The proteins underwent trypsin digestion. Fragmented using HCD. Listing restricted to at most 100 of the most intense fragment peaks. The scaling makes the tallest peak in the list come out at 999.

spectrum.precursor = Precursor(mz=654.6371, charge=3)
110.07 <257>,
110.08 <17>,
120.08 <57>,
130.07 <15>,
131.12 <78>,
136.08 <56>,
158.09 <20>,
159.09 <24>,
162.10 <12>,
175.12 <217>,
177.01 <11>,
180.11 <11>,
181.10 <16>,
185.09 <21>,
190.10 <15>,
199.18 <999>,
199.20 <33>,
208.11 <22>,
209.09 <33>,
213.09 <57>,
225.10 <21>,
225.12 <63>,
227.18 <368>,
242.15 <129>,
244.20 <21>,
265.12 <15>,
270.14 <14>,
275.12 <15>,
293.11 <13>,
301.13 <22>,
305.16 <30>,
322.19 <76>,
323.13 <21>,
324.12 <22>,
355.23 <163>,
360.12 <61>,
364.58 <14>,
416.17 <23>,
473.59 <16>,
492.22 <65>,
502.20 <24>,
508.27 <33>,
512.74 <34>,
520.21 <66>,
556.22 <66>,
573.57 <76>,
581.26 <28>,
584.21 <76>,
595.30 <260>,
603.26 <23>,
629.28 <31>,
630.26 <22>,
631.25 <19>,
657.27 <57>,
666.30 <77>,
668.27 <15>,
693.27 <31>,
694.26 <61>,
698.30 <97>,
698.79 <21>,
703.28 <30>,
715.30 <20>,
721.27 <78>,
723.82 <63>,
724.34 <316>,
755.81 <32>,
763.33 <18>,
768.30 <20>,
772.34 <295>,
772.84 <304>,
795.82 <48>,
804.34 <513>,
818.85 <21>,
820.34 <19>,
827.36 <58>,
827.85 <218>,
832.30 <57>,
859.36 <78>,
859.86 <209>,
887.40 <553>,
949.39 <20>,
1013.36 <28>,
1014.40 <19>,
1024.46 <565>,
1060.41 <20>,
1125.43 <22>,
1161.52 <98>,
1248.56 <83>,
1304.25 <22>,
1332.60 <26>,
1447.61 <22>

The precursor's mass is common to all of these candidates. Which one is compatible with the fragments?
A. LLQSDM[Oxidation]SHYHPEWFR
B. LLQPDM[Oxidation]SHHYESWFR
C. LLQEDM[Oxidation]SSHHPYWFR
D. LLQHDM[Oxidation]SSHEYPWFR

Select B (LLQPDM[Oxidation]SHHYESWFR). The matched b and y ions number 6 for A, 16 for B, 6 for C and 6 for D.

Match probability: 0.99
Peak identities: 110.07 is immonium H; 120.08 is immonium F; 136.08 is immonium Y; 158.09 is y1-NH3+; 159.09 is immonium W; 175.12 is y1+; 185.09 is PD-CO internal; 199.18 is a2+; 213.09 is PD internal; 225.10 is SH internal; 227.18 is b2+; 242.15 is LQ internal; 265.12 is YE-CO internal; 275.12 is HH internal; 293.11 is YE internal; 301.13 is HY internal; 305.16 is y2-NH3+; 322.19 is y2+; 355.23 is b3+; 360.12 is PDM[Oxidation] internal; 508.27 is y3+; 512.74 is y7++; 581.26 is y8++; 584.21 is PDM[Oxidation]SH internal; 595.30 is y4+; 666.30 is y10-CH4SO++; 698.30 is y10++; 721.27 is PDM[Oxidation]SHH internal; 723.82 is y11-CH4SO++; 724.34 is y5+; 755.81 is y11++; 772.34 is y12-CH4SO++; 772.84 is y12-CH4SO++ M+1; 795.82 is y12-NH3++; 804.34 is y12++; 859.36 is y13-H2O++; 859.86 is y13-NH3++; 887.40 is y6+; 1024.46 is y7+; 1161.52 is y8+; 1248.56 is y9+